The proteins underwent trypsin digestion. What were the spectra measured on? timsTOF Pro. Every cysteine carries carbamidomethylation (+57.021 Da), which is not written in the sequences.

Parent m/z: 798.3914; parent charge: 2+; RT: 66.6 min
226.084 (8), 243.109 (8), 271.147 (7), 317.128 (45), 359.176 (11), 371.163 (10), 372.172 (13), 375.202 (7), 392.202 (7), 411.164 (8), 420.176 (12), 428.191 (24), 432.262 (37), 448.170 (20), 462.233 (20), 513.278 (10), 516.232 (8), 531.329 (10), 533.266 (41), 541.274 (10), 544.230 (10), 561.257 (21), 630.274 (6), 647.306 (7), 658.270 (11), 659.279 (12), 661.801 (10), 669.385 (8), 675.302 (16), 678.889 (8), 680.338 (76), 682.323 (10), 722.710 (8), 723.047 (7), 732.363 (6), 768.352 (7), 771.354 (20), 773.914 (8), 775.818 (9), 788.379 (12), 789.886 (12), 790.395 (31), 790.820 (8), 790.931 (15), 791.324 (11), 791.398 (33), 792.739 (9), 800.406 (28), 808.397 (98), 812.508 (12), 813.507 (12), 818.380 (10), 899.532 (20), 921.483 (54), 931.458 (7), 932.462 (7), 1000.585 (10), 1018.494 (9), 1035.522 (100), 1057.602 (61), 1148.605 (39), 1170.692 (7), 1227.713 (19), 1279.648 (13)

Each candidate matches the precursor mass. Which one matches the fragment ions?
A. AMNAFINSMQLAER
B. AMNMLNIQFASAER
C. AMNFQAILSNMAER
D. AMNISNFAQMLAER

B, which is AMNMLNIQFASAER.

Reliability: 0.99
Fragment annotation:
375.20: y3 +AER
462.23: y4 +S
533.27: y5 +A
680.34: y6 +F
808.40: y7 +Q
921.48: y8 +I
1035.52: y9 +N
1148.61: y10 +L
1279.65: y11 +M
317.13: b3 +AMN
448.17: b4 +M
561.26: b5 +L
675.30: b6 +N
788.38: b7 +I
790.40: y7-H2O
1018.49: y9-NH3
544.23: b5-NH3
658.27: b6-NH3
771.35: b7-NH3
420.18: a4
647.31: a6
789.89: p-NH3²⁺
359.18: int NML